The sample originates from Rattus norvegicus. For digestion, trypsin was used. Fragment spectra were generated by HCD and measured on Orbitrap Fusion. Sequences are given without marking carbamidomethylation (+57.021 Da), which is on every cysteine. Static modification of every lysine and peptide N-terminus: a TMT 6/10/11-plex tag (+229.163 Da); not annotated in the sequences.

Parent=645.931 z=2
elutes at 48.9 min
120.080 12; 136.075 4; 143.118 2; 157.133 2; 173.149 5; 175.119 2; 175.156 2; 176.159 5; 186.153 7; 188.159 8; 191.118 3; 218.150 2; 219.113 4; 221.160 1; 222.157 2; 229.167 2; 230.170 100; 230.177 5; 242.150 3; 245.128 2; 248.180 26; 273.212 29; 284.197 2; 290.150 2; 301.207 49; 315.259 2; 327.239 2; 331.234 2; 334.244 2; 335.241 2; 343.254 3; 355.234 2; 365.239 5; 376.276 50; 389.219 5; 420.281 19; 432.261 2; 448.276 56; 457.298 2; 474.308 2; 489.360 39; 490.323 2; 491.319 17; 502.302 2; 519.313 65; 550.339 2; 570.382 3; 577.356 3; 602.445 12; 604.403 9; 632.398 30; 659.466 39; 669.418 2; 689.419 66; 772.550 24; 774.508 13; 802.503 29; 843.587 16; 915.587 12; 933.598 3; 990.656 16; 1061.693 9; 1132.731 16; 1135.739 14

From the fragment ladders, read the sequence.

Precursor record: m/z 645.931 | charge 2+ | neutral mass 1289.847 Da.

Starting from water plus a proton (19.018), the y series reads from the C-terminus:
y1 376.276: +357.258 = K(+229.16)
y2 489.360: +113.084 = L/I
y3 602.445: +113.085 = L/I
y4 659.466: +57.021 = G
y5 772.550: +113.084 = L/I
y6 843.587: +71.037 = A
y7 990.656: +147.069 = F
MH+ - last y ion: 300.20 = A with the terminal +229.16

b ions: N-terminus first, starting mass one proton (1.007):
b1 301.207: +300.200 = A with the terminal +229.16
b2 448.276: +147.069 = F
b3 519.313: +71.037 = A
b4 632.398: +113.085 = L/I
b5 689.419: +57.021 = G
b6 802.503: +113.084 = L/I
b7 915.587: +113.084 = L/I
From the end of the b ladder to the whole peptide (MH+, less water): 357.26 = K(+229.16)

The peptide comes out as AFALGILK, calculated mass 1289.848 Da. Caveat: nothing in these steps tells L from I.

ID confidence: 99%
Explained peaks: imm. F (120.080), int(FA-28) (191.118), int(FA) (219.113), tag ion (230.170), int(ALG) (242.150), a1 (273.212), int(LGI) (284.197), b1 (301.207), int(ALGI) (355.234), y1 (376.276), int(FALG) (389.219), a2 (420.281), b2 (448.276), y2 (489.360), a3 (491.319), b3 (519.313), y3 (602.445), a4 (604.403), b4 (632.398), y4 (659.466), b5 (689.419), y5 (772.550), a6 (774.508), b6 (802.503), y6 (843.587), b7 (915.587), y7 (990.656)